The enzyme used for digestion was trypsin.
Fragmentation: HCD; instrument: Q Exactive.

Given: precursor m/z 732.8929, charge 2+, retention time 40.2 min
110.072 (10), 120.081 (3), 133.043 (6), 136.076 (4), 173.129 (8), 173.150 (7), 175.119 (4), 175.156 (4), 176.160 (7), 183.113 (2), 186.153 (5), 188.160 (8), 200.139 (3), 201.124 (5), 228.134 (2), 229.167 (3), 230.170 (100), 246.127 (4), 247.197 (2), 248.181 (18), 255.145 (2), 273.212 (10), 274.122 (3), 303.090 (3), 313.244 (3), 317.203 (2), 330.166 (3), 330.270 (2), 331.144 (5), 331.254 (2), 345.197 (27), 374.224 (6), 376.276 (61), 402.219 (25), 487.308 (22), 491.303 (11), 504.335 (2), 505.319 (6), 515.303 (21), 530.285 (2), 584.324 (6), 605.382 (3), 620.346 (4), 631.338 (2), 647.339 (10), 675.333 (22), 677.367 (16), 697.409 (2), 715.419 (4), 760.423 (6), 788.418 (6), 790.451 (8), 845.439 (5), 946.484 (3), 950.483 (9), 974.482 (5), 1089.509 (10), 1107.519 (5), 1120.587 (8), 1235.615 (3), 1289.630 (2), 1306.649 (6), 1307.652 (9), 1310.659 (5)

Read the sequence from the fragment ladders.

Taking the precursor at m/z 732.8929 with its charge of 2+, we get a neutral mass of 1463.771 Da.

y ladder, starting at 19.018 for water plus a proton, read from the C-terminus:
y1 376.276: +357.258 = K(+229.16)
y2 491.303: +115.027 = D
y3 620.346: +129.043 = E
y4 677.367: +57.021 = G
y5 790.451: +113.084 = L/I
y6 950.483: +160.032 = C(+57.02)
y8 1120.587: +170.104 = tentatively A + V, or G + L/I, order unknown
From the end of the y ladder to the whole peptide (MH+): 344.19 = D with the terminal +229.16

b-ion series, N-terminus onward, starting at 1.007 (a proton):
b1 345.197: +344.190 = D with the terminal +229.16
b2 402.219: +57.022 = G
b3 515.303: +113.084 = L/I
b4 675.333: +160.030 = C(+57.02)
b5 788.418: +113.085 = L/I
b6 845.439: +57.021 = G
b7 974.482: +129.043 = E
b8 1089.509: +115.027 = D
Delta (MH+ - H2O - last b): 357.26 = K(+229.16)

Answer: the peptide is [TMT6plex]-DGIC[Carbamidomethyl]LGEDK[TMT6plex], with calculated mass 1463.770 Da. The masses do not tell L from I, so that choice is not read from the ladders.

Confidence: 99%
Annotation: Imm-C(cam) at 133.04 | whole tag at 230.17 | IC[Carbamidomethyl]-CO internal at 246.13 | IC[Carbamidomethyl] internal at 274.12 | a1 at 317.20 | GIC[Carbamidomethyl] internal at 331.14 | b1 at 345.20 | a2 at 374.22 | y1 at 376.28 | b2 at 402.22 | a3 at 487.31 | y2 at 491.30 | b3 at 515.30 | y3 at 620.35 | a4 at 647.34 | b4 at 675.33 | y4 at 677.37 | a5 at 760.42 | b5 at 788.42 | y5 at 790.45 | b6 at 845.44 | a7 at 946.48 | y6 at 950.48 | b7 at 974.48 | b8 at 1089.51 | y8 at 1120.59